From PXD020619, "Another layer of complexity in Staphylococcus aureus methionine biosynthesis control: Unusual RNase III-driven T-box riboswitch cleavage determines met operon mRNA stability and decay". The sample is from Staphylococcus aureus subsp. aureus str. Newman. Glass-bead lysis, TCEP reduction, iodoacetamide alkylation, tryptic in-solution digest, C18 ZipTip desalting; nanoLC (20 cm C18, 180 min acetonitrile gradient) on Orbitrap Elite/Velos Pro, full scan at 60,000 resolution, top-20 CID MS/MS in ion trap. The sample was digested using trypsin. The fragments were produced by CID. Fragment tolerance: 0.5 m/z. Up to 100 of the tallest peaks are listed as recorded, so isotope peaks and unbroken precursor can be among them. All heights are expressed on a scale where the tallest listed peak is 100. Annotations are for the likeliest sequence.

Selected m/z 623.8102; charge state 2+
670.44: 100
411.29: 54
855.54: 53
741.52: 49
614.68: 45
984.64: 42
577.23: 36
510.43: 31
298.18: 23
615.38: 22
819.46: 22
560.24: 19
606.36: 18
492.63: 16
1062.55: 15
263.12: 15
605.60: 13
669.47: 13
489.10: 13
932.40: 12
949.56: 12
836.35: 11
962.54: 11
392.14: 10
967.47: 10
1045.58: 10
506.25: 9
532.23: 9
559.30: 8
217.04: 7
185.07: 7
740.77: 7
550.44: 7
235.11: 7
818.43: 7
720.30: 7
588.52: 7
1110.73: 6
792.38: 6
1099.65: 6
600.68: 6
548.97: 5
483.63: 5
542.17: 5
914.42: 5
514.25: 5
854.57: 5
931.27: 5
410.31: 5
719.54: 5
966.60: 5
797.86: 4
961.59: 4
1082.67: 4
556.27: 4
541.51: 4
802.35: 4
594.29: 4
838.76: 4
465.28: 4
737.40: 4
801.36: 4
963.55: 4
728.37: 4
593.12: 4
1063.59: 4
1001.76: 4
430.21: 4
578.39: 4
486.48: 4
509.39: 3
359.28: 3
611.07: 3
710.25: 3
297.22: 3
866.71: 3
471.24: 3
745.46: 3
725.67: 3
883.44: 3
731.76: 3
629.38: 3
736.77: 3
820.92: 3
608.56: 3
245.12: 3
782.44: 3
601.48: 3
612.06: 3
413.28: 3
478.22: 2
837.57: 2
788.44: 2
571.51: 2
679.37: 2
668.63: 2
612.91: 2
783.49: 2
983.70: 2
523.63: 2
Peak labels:
ion	m/z
y1	185.07
y2	298.18
y3	411.29
y4	510.43
y5	670.44
y6	741.52
y7	855.54
y8	984.64
y9	1099.65
b2	263.12
b3	392.14
b4	506.25
b5	577.23
b6	737.40
b7	836.35
b8	949.56
b9	1062.55
y8-H2O	966.60
y8-NH3	967.47
b2-H2O	245.12
b4-NH3	489.10
b5-H2O	559.30
b5-NH3	560.24
b6-NH3	720.30
b7-H2O	818.43
b8-NH3	932.40
b9-NH3	1045.58
a2	235.11
a4	478.22
parent-H2O(2+)	614.68
b5 13C	578.39
b9 13C	1063.59
ID: FDENAC(+57.02)VIIR(+10.01)
Confidence: 99%
Also possible: none close
Chemical formula: C47[13C]6H85N11[15N]4O17S | Calculated monoisotopic mass: 1245.6051 Da | Share of listed intensity explained: 64% | Observed mass: 1245.606 Da | Order not fixed by the main ion series: none